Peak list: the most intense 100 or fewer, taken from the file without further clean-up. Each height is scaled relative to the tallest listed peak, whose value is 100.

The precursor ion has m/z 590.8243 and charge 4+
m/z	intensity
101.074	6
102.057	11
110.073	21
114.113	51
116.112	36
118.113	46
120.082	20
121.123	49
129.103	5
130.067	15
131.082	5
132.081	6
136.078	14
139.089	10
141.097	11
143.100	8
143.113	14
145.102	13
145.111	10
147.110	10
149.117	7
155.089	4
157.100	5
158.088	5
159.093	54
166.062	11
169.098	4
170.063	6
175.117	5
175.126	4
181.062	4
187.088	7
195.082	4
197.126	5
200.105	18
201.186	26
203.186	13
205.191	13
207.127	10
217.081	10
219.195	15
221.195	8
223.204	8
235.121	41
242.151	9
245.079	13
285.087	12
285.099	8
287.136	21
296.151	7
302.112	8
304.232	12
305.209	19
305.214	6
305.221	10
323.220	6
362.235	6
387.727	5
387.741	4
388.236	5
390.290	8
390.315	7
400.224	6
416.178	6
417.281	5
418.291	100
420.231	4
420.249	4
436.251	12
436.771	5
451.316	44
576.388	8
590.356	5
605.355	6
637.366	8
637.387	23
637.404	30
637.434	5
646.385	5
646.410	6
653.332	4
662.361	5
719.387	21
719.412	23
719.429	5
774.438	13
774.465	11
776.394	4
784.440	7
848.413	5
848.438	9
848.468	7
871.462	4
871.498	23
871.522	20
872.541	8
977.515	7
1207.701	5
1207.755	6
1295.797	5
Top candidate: (+304.21)-LWDEESAQLLPHWK(+304.21)
Confidence: 99%
Other possibilities: none
Mods: an iTRAQ 8-plex tag on the N-terminus and an iTRAQ 8-plex tag on K14
Theoretical neutral mass: 2359.2786 Da
Precursor error: -4.4 ppm
Share of listed intensity explained: 38%
From protein: protein-serine/threonine phosphatase (SSH3, A0ABI8A2H5)
Residues: 378-391
Organism: Felis catus
Neutral mass: 2359.268 Da
Identified fragments: 451.316 -> y1, 637.404 -> y2, 774.465 -> y3, 387.727 -> y3++, 871.498 -> y4, 436.251 -> y4++, 418.291 -> b1, 719.412 -> b3, 848.438 -> b4, 576.388 -> a2, 110.073 -> imm H, 159.093 -> imm W, 305.209 -> tag ion, 114.113 -> reporter ion, 116.112 -> reporter ion, 118.113 -> reporter ion

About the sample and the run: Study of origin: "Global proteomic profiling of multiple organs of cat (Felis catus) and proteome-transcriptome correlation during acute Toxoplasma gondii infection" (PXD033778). The sample was taken from Felis catus. Recorded for this sample: time: 7 days post-infection. The protease used was trypsin. Instrument for these spectra: TripleTOF 5600.